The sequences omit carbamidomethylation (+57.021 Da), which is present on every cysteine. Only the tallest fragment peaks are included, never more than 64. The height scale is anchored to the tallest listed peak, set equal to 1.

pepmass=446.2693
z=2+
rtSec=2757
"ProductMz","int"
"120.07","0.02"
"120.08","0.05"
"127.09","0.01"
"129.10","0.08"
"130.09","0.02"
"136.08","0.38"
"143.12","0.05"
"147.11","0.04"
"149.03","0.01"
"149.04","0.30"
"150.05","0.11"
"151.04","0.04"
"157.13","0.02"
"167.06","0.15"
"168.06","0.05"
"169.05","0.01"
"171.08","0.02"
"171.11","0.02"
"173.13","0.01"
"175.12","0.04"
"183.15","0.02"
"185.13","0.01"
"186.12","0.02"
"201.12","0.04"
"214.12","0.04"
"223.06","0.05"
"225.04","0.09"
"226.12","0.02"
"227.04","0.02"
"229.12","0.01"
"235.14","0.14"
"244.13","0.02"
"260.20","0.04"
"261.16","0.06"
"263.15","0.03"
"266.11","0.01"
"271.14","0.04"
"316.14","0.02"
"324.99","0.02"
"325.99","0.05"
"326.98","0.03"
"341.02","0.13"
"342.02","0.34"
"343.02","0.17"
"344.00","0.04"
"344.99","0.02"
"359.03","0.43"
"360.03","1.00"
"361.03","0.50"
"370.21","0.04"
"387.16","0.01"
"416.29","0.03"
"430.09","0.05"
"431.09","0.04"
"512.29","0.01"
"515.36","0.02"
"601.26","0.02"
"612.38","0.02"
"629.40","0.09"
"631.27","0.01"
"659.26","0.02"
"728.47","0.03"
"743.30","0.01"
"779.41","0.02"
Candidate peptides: {"YVNVGVLK": "almost certain"}
Modifications: none
Monoisotopic mass: 890.5226 Da
Mass error: +1.7 ppm
Share of listed intensity explained: 17%
Bond coverage: 6 of 7
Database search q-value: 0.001
Measured neutral mass: 890.524 Da
Order taken from the database: G5-V6
Fragment assignments:
129.10: y1-H2O
130.09: y1-NH3
136.08: immonium Y
147.11: y1
235.14: a2
260.20: y2
416.29: y4
515.36: y5
612.38: y6-NH3
629.40: y6
728.47: y7

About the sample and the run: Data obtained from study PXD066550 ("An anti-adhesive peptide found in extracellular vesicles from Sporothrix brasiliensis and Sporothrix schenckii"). Sample from Sporothrix sp. Enzymatic digestion was performed using trypsin. Spectra were acquired by HCD fragmentation; the instrument was Orbitrap Exploris 480.